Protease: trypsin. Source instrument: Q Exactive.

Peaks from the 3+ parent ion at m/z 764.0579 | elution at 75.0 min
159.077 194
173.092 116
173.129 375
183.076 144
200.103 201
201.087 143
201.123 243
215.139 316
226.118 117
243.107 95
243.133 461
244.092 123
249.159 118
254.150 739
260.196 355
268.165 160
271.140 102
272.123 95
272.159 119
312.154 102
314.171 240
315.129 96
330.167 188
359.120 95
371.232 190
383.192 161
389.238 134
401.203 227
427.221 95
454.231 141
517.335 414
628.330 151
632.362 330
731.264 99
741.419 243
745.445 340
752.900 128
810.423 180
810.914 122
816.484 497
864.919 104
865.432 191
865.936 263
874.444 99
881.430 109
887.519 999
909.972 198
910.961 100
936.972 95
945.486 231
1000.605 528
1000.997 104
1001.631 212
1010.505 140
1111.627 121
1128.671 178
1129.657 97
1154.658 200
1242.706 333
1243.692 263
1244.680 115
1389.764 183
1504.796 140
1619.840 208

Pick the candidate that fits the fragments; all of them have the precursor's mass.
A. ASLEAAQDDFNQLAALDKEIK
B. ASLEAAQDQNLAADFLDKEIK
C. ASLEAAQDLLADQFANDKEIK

Answer: A, ASLEAAQDDFNQLAALDKEIK. Count the b and y ions that match: 21 for A, 15 for B and 14 for C.

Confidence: high, 99%
Peak labels: 887.519 = y8, 254.150 = b3-H2O, 1000.605 = y9, 816.484 = y7, 243.133 = internal LE, 517.335 = y4, 173.129 = internal SL-CO, 260.196 = y2, 745.445 = y6, 1242.706 = y11, 632.362 = y5, 215.139 = internal LE-CO, 865.936 = y15-NH3^2, 201.123 = internal SL, 314.171 = internal LEA, 945.486 = y17^2, 401.203 = b4, 1619.840 = y14, 200.103 = internal AQ, 909.972 = y16^2, 159.077 = b2, 865.432 = y15-H2O^2, 371.232 = y3-H2O, 330.167 = internal SLE, 1389.764 = y12, 810.423 = y14^2, 1128.671 = y10, 383.192 = b4-H2O, 183.076 = internal EA-H2O, 201.087 = internal EA, 454.231 = b5-H2O, 1504.796 = y13, 389.238 = y3, 752.900 = y13^2, 244.092 = internal QD, 1111.627 = y10-NH3, 272.159 = b3, 173.092 = internal EA-CO, 1000.997 = y18-H2O^2, 312.154 = internal SLE-H2O, 271.140 = internal AAQ, 874.444 = y15^2, 315.129 = internal AQD, 936.972 = y17-NH3^2, 243.107 = internal NQ, 272.123 = internal EAA, 359.120 = internal QDD